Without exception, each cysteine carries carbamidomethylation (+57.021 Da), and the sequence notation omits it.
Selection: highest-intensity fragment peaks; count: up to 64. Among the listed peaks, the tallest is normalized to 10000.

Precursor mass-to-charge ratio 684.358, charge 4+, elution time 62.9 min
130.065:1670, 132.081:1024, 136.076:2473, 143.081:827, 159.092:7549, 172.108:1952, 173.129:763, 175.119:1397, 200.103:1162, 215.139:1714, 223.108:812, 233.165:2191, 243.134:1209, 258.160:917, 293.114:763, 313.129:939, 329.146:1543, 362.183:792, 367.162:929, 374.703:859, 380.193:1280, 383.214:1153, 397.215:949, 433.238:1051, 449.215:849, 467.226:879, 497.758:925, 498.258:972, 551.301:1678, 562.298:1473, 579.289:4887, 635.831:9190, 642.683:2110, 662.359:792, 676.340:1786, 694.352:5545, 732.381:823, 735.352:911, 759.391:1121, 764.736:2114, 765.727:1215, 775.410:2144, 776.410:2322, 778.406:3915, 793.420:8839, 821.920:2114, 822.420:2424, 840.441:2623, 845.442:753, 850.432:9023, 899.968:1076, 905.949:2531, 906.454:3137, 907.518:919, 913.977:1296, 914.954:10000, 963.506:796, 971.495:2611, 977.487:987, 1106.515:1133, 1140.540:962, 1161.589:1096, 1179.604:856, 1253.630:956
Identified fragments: 175.12 y1 | 551.30 y4 | 433.24 y7(2+) | 497.76 y8(2+) | 579.29 y9(2+) | 635.83 y10(2+) | 778.41 y12(2+) | 821.92 y13(2+) | 850.43 y14(2+) | 914.95 y15(2+) | 971.50 y16(2+) | 243.13 b2 | 380.19 b3 | 467.23 b4 | 694.35 b6 | 793.42 b7 | 397.22 b7(2+) | 1179.60 b11 | 735.35 y6-NH3 | 977.49 y8-NH3 | 1140.54 y9-NH3 | 1253.63 y10-NH3 | 905.95 y15-H2O(2+) | 362.18 b3-H2O | 449.22 b4-H2O | 562.30 b5-H2O | 676.34 b6-H2O | 775.41 b7-H2O | 1161.59 b11-H2O | 215.14 a2 | 293.11 internal YE | 136.08 immonium Y | 159.09 immonium W | 498.26 y8(2+) isotope | 822.42 y13(2+) isotope | 906.45 y15-H2O(2+) isotope
Suggested sequence: EIHSLNVLEGSWVLYELSNYRGR (99%)
Calculated monoisotopic mass: 2733.3875 Da
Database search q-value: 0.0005
Source protein: Gamma-crystallin D (CRYGD, P07320)
Location: 120-142
Neutral mass: 2733.403 Da
Order taken from the database: E1-I2, L5-N6, W12-V13, L17-N19, Y20-G22

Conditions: The sample comes from Homo sapiens. Experimental condition: material: lens fiber cells; extract: urea-insoluble fraction; lens region: outer nucleus. The protease used was trypsin. Precursors were fragmented using HCD; instrument: Q Exactive.